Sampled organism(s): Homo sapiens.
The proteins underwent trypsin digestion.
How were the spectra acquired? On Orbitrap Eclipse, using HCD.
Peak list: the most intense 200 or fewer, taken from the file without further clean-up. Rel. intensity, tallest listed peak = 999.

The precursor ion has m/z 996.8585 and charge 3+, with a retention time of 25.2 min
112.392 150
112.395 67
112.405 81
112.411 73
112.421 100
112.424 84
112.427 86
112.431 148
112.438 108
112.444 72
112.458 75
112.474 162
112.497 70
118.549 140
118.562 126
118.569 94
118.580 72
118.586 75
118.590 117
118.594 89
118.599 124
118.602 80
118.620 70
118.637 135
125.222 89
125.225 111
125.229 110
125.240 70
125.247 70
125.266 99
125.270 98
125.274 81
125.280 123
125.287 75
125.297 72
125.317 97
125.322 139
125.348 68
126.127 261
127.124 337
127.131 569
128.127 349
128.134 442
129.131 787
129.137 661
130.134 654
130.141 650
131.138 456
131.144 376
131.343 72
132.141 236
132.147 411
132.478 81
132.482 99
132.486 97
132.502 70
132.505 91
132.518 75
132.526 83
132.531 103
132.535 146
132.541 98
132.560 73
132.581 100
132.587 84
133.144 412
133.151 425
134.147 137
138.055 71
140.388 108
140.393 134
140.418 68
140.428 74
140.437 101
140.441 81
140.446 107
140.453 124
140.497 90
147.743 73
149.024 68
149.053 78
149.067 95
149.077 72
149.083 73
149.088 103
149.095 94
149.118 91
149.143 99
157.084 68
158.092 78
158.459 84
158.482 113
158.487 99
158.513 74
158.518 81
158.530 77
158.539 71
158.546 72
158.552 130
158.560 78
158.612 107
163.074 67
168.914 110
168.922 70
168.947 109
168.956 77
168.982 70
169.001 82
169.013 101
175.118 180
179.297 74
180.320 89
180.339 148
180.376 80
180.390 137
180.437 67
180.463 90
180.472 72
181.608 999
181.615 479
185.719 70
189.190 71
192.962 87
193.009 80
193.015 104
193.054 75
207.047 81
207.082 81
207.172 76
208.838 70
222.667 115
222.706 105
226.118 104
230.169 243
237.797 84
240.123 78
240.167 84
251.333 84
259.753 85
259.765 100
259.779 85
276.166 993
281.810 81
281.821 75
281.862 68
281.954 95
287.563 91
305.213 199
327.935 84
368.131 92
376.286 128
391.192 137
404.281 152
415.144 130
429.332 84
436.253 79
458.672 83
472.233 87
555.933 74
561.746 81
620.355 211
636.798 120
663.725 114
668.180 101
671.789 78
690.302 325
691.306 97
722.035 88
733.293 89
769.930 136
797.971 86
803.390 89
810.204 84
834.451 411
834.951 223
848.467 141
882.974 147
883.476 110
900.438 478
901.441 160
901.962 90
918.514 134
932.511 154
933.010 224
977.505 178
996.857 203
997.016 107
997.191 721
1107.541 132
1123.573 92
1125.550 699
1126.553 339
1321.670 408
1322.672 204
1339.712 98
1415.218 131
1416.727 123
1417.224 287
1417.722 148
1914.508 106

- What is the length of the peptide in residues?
  Residues: 21.

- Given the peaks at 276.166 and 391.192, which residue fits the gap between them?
  The peaks are 115.026 apart, matching aspartate (D) with residue mass 115.027.

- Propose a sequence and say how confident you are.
    [TMTpro]-VSEVEEEK[TMTpro]EPVPQPLPSDDTR 99%

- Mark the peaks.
  y(1) 175.118 | y(2) 276.166 | y(3) 391.192 | y(6) 690.302 | y(7) 803.390 | y(8) 900.438 | y(10) 1125.550 | y(12) 1321.670 | b(1) 404.281 | b(3) 620.355 | b(5) 848.467 | b(6) 977.505 | b(8)^2 769.930 | b(9)^2 834.451 | b(10)^2 882.974 | b(11)^2 932.511 | y(1)-NH3 158.092 | y(10)-H2O 1107.541 | y(14)-H2O^2 933.010 | a(1) 376.286 | prec^3 996.857 | int(PSDD) 415.144 | int(PQPL) 436.253 | tag ion 305.213 | reporter ion 126.127 | reporter ion 127.124 | reporter ion 127.131 | reporter ion 128.127 | reporter ion 128.134 | reporter ion 129.131 | reporter ion 129.137 | reporter ion 130.134 | reporter ion 130.141 | reporter ion 131.138 | reporter ion 131.144 | reporter ion 132.141 | reporter ion 132.147 | reporter ion 133.144 | reporter ion 133.151 | reporter ion 134.147 | y(6)+i 691.306 | b(9)^2+i 834.951 | b(10)^2+i 883.476 | y(8)+i 901.441 | y(10)+i 1126.553 | y(12)+i 1322.672

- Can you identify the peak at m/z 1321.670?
  Assignment for m/z 1321.670: y(12), i.e. the last 12 residues (PVPQPLPSDDTR), charge 1+.

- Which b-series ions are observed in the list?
  b1, b3, b5, b6, b8, b9, b10 and b11.

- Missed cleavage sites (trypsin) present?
  The count is 1, after K8.